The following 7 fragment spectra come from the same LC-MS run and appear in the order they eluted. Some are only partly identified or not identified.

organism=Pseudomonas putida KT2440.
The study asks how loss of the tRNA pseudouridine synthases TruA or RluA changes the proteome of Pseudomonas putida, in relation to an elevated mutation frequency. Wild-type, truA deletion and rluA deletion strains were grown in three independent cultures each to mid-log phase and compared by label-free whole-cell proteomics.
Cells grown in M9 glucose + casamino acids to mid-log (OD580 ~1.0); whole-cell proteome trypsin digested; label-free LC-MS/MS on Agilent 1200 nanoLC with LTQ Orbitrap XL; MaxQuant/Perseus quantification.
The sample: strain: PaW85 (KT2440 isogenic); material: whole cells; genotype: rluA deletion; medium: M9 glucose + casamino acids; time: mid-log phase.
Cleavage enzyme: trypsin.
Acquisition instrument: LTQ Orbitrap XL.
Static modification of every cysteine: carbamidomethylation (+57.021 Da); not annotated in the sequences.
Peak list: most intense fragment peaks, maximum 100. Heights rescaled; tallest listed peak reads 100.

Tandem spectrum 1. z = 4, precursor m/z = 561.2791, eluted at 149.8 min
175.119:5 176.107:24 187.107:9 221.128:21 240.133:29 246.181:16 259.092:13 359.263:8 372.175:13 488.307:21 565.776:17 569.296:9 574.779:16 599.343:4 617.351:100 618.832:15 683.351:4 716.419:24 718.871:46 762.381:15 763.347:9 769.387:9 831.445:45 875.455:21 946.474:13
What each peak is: 246.18: y2, 359.26: y3, 488.31: y4, 617.35: y5, 716.42: y6, 831.45: y7, 946.47: y8, 574.78: b10^2, 763.35: b13^2, 599.34: y5-H2O, 240.13: b2-H2O, 565.78: b10-H2O^2, 187.11: int VS, 259.09: int EE, 372.18: int EEL
Assignment: EKFEKGEVSNFDDVEELVK via the M+1 peak, probability 0.90
Protein match: Uncharacterized protein (PP_3909, Q88G17)
Order not shown by the fragments: E1-N10, V18-K19

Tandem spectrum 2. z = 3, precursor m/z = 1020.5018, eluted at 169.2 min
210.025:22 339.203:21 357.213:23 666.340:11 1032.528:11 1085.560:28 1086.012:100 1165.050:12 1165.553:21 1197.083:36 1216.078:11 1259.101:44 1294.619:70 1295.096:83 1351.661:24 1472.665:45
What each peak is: 1472.67: y14, 1086.01: y20^2, 1165.05: y22^2, 1259.10: y24^2, 1294.62: y25^2, 357.21: b4, 339.20: b4-H2O, 1165.55: y22^2 M+1
Assignment: IAATLASTGTPAFFVHPAEASHGDMGMITR via the M+2 peak, probability 0.60

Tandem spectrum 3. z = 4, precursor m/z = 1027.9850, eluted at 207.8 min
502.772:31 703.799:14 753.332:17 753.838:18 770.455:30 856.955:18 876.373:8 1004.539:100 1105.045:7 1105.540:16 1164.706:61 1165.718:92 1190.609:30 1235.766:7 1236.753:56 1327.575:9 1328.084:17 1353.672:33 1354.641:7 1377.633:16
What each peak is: 1004.54: y9, 502.77: y9^2, 1190.61: y11, 1353.67: y12, 1328.08: b24^2, 1377.63: b25^2
Assignment: AKYHGYDNEQEGVM(ox)DVVNGKADAFVYDAPYNVVAVDK via the M+2 peak, probability 0.55

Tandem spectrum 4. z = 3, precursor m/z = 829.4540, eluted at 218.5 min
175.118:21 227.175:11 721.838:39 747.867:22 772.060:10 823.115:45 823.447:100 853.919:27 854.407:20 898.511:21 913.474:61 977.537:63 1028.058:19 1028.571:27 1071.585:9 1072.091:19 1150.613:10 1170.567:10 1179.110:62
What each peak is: 175.12: y1, 898.51: y18^2, 977.54: y20^2, 1028.06: y21^2, 1071.59: y22^2, 1150.61: y24^2, 1179.11: y25^2, 823.12: precursor-H2O^3, 823.45: precursor-NH3^3, 1072.09: y22^2 M+1
Assignment: KGSASTSASGPEAIRETVAAALAIAR via the M+1 peak, probability 0.90
Protein match: Regulatory protease (pmbA, Q88PA8)
Order not shown by the fragments: S3-A4, S7-A8, S9-A25

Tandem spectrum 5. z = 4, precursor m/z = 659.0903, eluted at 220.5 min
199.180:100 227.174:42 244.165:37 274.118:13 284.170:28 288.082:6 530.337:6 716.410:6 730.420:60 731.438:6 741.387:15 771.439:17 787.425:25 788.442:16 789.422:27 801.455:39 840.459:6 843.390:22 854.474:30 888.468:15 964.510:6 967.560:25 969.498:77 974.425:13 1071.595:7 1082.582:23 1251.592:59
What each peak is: 284.17: y2, 730.42: y6, 801.46: y7, 964.51: y8, 1251.59: y11, 227.17: b2, 854.47: b8, 967.56: b9, 199.18: a2, 288.08: int N(deam)GD
Assignment: ILELDRGGLIDWN(deam)GDYASFLVHK via the M+1 peak, probability 0.90
Protein match: ATP-binding protein Uup (uup, Q88L06)
Order not shown by the fragments: E3-G8, I10-W12, N13-D15, S18-V21, H22-K23

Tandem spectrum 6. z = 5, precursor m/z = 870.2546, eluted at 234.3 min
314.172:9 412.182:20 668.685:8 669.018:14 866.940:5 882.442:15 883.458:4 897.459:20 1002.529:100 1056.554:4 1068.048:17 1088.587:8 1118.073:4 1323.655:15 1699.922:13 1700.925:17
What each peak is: 897.46: y17^2, 1002.53: y19^2, 668.69: y19^3, 1068.05: y20^2, 1323.66: y25^2, 314.17: b3, 1088.59: b9, 1699.92: b14, 1056.55: b18^2, 669.02: y19^3 M+1, 1700.93: b14 M+1
Assignment: AELIPHLQWLQEQLPN(deam)AEVMPISAQQGHNLDALEAQIAK via the M+2 peak, probability 0.35; or AELIPHLQWLQEQLPNAEVMPISAQQGHNLDALEAQIAK via the M+3 peak, probability 0.20

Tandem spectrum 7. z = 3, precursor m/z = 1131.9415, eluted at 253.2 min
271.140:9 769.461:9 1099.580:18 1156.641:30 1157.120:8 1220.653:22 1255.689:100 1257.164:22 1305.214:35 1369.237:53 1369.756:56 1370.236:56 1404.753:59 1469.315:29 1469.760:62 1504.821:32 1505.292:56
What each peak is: 769.46: y14^2, 1099.58: y20^2, 1255.69: y23^2, 1305.21: y24^2, 1369.24: y25^2, 1404.75: y26^2, 1469.32: y27^2, 1504.82: y28^2
Assignment: AAIGAAEAQVAQLTSEIDDSSLRAPINGIIQLR via the M+2 peak, probability 0.80; or AAIGAAEAQ(deam)VAQLTSEIDDSSLRAPINGIIQLR via the M+1 peak, probability 0.10
Protein match: Translation-related protein (yhiI, Q88CH5)